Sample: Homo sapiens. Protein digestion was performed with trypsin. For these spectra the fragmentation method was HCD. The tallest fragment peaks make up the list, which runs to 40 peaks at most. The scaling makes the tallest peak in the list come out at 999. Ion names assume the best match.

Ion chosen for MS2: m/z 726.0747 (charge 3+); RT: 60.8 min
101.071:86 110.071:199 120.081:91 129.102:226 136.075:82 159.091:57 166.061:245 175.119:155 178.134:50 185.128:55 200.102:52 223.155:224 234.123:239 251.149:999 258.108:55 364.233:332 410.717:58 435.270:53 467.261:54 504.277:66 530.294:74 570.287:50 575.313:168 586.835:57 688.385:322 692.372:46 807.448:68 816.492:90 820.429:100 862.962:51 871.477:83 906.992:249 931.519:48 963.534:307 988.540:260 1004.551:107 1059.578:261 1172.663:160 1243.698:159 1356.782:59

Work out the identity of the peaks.
175.119 [y1]; 504.277 [y4]; 575.313 [y5]; 816.492 [y7]; 931.519 [y8]; 988.540 [y9]; 1059.578 [y10]; 530.294 [y10^2]; 1172.663 [y11]; 586.835 [y11^2]; 1243.698 [y12]; 1356.782 [y13]; 807.448 [y15^2]; 871.477 [y16^2]; 906.992 [y17^2]; 963.534 [y18^2]; 251.149 [b2]; 364.233 [b3]; 435.270 [b4]; 692.372 [b6]; 820.429 [b7]; 410.717 [b7^2]; 467.261 [b8^2]; 1004.551 [b9]; 862.962 [y16-NH3^2]; 223.155 [a2]; 185.128 [internal LA]; 200.102 [internal AQ]; 258.108 [internal QE]; 101.071 [Q immonium]; 110.071 [H immonium]

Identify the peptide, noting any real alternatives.
#1 LHLAQEQLALAGDKIASLER (confidence 99%)

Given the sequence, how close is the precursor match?
The mass error is +0.5 ppm, as the calculated m/z is 726.0743.

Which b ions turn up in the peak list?
b2, b3, b4, b6, b7, b8 and b9.

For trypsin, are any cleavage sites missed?
The enzyme failed to cut after K14, giving a count of 1.